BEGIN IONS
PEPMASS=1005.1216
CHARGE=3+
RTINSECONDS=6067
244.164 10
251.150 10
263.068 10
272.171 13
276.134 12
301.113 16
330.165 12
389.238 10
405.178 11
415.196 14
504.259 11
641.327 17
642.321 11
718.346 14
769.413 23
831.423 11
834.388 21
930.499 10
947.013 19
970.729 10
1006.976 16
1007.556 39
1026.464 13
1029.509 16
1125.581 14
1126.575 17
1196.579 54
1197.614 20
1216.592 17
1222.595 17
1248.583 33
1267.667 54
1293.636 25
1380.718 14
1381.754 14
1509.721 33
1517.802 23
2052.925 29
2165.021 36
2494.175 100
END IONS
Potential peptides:
1. NADM[Oxidation]SEEM[Oxidation]QEDAIHIAAGAIDKHDLEK (fairly high, 90%)
Molecular formula: C123H197N35O49S2
Calculated mass: 3012.3441 Da
Mass error: -0.4 ppm
Backbone bonds with an ion: 8 of 26
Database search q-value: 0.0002
From protein: Dynein light chain (DLC, Q94758)
Position in protein: 10-36
Organism: Schistosoma mansoni
Neutral mass: 3012.343 Da
Residues the ladder does not order: N1-D3, M4-I13, H14-I15, G18-D21, L25-K27
Identified fragments:
- b3, 301.113
- y3, 389.238
- y4, 504.259
- y5, 641.327
- y6, 769.413
- y10, 1125.581
- y10+i, 1126.575
- y12, 1267.667
- y14, 1517.802

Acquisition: The biological source of the sample is Schistosoma mansoni. Recorded for this sample: material: male posterior third (back end); time: adult, 45 days after mouse infection; sex: male. The peptides result from digestion with trypsin.